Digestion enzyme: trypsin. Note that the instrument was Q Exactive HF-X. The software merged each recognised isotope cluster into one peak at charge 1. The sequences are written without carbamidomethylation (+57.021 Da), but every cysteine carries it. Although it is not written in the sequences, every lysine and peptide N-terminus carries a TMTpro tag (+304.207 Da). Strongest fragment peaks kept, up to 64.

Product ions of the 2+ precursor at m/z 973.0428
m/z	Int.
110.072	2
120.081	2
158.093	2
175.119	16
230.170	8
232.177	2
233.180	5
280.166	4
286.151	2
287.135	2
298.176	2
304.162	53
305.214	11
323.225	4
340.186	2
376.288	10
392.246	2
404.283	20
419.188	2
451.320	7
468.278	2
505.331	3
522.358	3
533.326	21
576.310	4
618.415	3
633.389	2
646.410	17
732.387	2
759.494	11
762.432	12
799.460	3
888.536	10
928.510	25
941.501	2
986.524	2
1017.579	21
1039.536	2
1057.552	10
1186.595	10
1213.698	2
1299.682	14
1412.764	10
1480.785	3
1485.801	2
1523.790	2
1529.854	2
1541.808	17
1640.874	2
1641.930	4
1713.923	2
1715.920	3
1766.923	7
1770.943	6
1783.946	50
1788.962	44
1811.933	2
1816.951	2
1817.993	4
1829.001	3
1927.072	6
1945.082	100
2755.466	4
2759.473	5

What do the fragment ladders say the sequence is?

A neutral mass of 1944.071 Da follows from the precursor at m/z 973.0428 with charge 2+.

y series (read from the C-terminus; start 19.018, water plus a proton):
y1 175.119: +156.101 = R
y2 304.162: +129.043 = E
y3 419.188: +115.026 = D
y ion 732.387: +313.199 = a stretch that the mass alone does not identify
y ion 928.510: +196.123 = possibly P + V (order not shown)
y ion 1057.552: +129.042 = E
y ion 1186.595: +129.043 = E
y ion 1299.682: +113.087 = L/I
y ion 1412.764: +113.082 = L/I
y ion 1541.808: +129.044 = E
Step from the final y ion to the whole peptide (MH+): 403.27 = V with the terminal +304.21

Here is the b series, read from the N-terminus and starting from a proton (1.007):
b1 404.283: +403.276 = V with the terminal +304.21
b2 533.326: +129.043 = E
b3 646.410: +113.084 = L/I
b4 759.494: +113.084 = L/I
b5 888.536: +129.042 = E
b6 1017.579: +129.043 = E
b8 1213.698: +196.119 = possibly P + V (order not shown)
b ion 1641.930: +428.232 = a stretch that the mass alone does not identify
Going from the last b ion to the whole peptide (MH+ minus water): 285.14 = possibly E + R, or V + W (order not shown)

That gives VELLEE[196.119][313.199]DER; these steps do not settle the rest. L = Leu or Ile.

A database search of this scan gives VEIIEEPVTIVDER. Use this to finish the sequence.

PV accounts for the 196.119 gap (calc. 196.121).
TIV accounts for the 313.199 gap (calc. 313.200).
Total: 1944.074 Da calculated, 1944.071 Da from the precursor.

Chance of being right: 0.99
Labelled peaks: 158.093 y1-NH3, 175.119 y1, 280.166 int(PVT-H2O), 286.151 y2-H2O, 287.135 y2-NH3, 298.176 int(PVT), 304.162 y2, 305.214 intact tag, 376.288 a1, 404.283 b1, 419.188 y3, 505.331 a2, 533.326 b2, 618.415 a3, 646.410 b3, 732.387 y6, 759.494 b4, 888.536 b5, 928.510 y8, 1017.579 b6, 1039.536 y9-H2O, 1057.552 y9, 1186.595 y10, 1213.698 b8, 1299.682 y11, 1412.764 y12, 1523.790 y13-H2O, 1541.808 y13, 1641.930 b12, 1945.082 precursor